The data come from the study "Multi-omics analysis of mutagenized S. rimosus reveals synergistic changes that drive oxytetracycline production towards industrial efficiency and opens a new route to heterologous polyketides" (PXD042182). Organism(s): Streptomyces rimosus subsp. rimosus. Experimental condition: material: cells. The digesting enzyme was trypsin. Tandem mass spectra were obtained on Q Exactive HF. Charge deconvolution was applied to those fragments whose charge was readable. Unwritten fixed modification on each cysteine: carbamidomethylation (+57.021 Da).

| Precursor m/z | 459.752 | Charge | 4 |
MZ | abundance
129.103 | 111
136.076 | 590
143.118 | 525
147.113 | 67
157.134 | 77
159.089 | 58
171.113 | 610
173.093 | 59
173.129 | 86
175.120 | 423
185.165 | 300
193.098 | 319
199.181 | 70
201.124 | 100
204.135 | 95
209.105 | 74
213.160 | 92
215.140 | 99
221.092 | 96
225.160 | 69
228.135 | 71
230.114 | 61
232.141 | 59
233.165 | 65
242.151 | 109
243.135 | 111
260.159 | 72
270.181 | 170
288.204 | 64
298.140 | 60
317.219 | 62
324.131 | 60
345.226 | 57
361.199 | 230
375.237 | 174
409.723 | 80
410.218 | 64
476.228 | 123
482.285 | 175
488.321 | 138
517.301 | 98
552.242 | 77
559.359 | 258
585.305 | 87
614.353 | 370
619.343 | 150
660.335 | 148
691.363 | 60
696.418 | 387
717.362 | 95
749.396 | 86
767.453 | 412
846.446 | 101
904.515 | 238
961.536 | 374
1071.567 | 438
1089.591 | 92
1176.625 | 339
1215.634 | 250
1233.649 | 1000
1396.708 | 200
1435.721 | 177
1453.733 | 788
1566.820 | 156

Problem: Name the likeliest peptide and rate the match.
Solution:
* VAVLGYGSQGHAHALSLR - 99%

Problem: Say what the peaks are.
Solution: 1233.649: y12, 1453.733: y14, 171.113: b2, 136.076: imm Y, 143.118: a2, 175.120: y1, 767.453: y7, 696.418: y6, 961.536: y9, 1176.625: y11, 193.098: int(GY-CO), 185.165: int(VL-CO), 559.359: y5, 1215.634: y12-H2O, 904.515: y8, 1396.708: y13, 1435.721: y14-H2O, 375.237: y3, 270.181: b3, 1566.820: y15, 488.321: y4, 201.124: int(LS), 221.092: int(GY), 1089.591: y10, 213.160: int(VL), 173.129: int(LS-CO), 209.105: int(HA), 288.204: y2

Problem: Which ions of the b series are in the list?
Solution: b2 and b3.

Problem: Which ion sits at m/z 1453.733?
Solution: The ion y14 accounts for m/z 1453.733: the last 14 residues (GYGSQGHAHALSLR), charge 1+.

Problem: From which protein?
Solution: Ketol-acid reductoisomerase (NADP(+)) (ilvC, A0ABY3YYL1), residues 20 to 37.

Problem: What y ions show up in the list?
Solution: y1, y2, y3, y4, y5, y6, y7, y8, y9, y10, y11, y12, y13, y14 and y15.